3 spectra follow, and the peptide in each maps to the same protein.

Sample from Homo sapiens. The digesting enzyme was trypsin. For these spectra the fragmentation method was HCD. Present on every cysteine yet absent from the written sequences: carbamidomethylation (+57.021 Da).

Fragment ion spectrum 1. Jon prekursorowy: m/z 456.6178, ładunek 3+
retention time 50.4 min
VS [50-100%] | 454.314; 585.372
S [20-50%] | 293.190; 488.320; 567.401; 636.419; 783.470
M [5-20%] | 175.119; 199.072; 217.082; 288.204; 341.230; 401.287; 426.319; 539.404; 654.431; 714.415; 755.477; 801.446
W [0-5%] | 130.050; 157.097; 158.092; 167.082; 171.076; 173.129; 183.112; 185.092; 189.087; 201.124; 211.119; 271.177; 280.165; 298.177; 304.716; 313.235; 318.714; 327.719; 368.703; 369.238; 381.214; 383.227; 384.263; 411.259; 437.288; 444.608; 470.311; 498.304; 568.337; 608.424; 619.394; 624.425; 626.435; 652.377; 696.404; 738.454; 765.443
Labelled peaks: y1 +R 175.119; y2 +L 288.204; y3 +L 401.287; y4 +S 488.320; y5 +P 585.372; y5 2+ 293.190; y6 +E 714.415; y7 +S 801.446; b3 +RAL 341.230; b4 +L 454.314; b5 +L 567.401; b6 +S 654.431; b6 2+ 327.719; b7 +E 783.470; y1-NH3 158.092; y2-NH3 271.177; y3-NH3 384.263; y4-H2O 470.311; y6-H2O 696.404; b2-NH3 211.119; b4-NH3 437.288; b6-H2O 636.419; b6-H2O 2+ 318.714; a3 313.235; a4 426.319; a5 539.404; a6 626.435; a7 755.477; PS-CO internal 157.097; PS-H2O internal 167.082; LS-CO internal 173.129; LS-H2O internal 183.112; PS internal 185.092; SE-CO internal 189.087; SE-H2O internal 199.072; LS internal 201.124; SE internal 217.082; PSL-H2O internal 280.165; PSL internal 298.177; PSLL internal 411.259
Possible identities:
  RALLLSEPSLLR	99%

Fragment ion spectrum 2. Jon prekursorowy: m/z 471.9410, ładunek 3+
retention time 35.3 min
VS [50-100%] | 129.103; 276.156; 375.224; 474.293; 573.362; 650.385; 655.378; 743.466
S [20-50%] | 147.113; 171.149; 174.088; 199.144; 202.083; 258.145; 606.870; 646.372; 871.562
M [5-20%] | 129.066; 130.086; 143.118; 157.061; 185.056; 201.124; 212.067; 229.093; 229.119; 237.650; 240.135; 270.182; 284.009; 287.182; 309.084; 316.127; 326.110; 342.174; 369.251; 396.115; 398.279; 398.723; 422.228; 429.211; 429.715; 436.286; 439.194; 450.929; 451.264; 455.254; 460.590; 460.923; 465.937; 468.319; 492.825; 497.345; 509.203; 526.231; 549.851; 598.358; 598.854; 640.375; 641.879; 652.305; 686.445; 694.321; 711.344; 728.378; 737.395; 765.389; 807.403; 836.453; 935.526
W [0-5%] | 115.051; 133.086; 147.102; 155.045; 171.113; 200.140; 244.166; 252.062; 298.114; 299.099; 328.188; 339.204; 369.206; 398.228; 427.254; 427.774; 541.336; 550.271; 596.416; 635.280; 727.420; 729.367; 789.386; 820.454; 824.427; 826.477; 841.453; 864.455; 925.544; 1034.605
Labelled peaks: y1 +K 147.113; y2 +E 276.156; y3 +V 375.224; y4 +V 474.293; y4 2+ 237.650; y5 +V 573.362; y5 2+ 287.182; y6 +I 686.445; y7 +G 743.466; y8 +K 871.562; y8 2+ 436.286; y9 2+ +L 492.825; y10 2+ +N 549.851; y11 2+ +N 606.870; y12 2+ +S 650.385; b2 +NS 202.083; b3 +N 316.127; b8 841.453; y1-H2O 129.103; y1-NH3 130.086; y2-H2O 258.145; y8-NH3 2+ 427.774; y10-NH3 2+ 541.336; y11-NH3 2+ 598.358; b2-NH3 185.056; b3-H2O 298.114; b3-NH3 299.099; b5-NH3 526.231; b7-NH3 711.344; b8-NH3 824.427; a2 174.088; prec-H2O 3+ 465.937; GI-CO internal 143.118; GI internal 171.113; VV-CO internal 171.149; VV internal 199.144; VE-CO internal 201.124; NN internal 229.093; VE internal 229.119; GIV internal 270.182; VVE internal 328.188; GIVV internal 369.251; KGIV internal 398.279; VVVE internal 427.254; SNNL internal 429.211; y11-NH3 2+ M+1 598.854
Possible identities:
  NSNNLKGIVVVEK	99%

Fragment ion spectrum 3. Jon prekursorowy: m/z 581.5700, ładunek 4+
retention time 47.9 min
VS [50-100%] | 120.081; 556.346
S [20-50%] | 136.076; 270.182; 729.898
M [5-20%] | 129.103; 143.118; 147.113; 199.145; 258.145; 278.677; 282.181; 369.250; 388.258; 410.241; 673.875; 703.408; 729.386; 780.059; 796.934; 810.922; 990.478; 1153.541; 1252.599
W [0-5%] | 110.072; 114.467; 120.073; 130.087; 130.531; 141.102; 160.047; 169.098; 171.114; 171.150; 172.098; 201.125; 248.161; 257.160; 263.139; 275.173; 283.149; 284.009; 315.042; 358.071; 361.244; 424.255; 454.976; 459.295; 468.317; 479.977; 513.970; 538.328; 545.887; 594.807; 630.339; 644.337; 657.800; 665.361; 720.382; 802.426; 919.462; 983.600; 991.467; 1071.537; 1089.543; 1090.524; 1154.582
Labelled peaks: y1 +K 147.113; y2 +Q 275.173; y3 +L 388.258; y4 +A 459.295; y5 +P 556.346; y5 2+ 278.677; y6 +F 703.408; b2 +GI 171.114; b3 +V 270.182; b4 +V 369.250; b5 +V 468.317; b12 2+ 665.361; b13 2+ +Q 729.386; b14 2+ +Y 810.922; y1-H2O 129.103; y1-NH3 130.087; y2-H2O 257.160; y2-NH3 258.145; y15-H2O 2+ 919.462; b13-H2O 2+ 720.382; b14-NH3 2+ 802.426; a2 143.118; PA-CO internal 141.102; PA internal 169.098; VV-CO internal 171.150; VV internal 199.145; PAL internal 282.181; PALQ internal 410.241; immonium F 120.081; immonium Y 136.076
Possible identities:
  GIVVVEKTRMSEQYFPALQK	99%

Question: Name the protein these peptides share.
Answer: Fanconi anemia core complex-associated protein 24 (FAAP24, Q9BTP7).

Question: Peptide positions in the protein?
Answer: NSNNLKGIVVVEK (81-93), GIVVVEKTRMSEQYFPALQK (87-106), RALLLSEPSLLR (150-161).

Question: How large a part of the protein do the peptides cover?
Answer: covered=38; length=215 residues; coverage=18%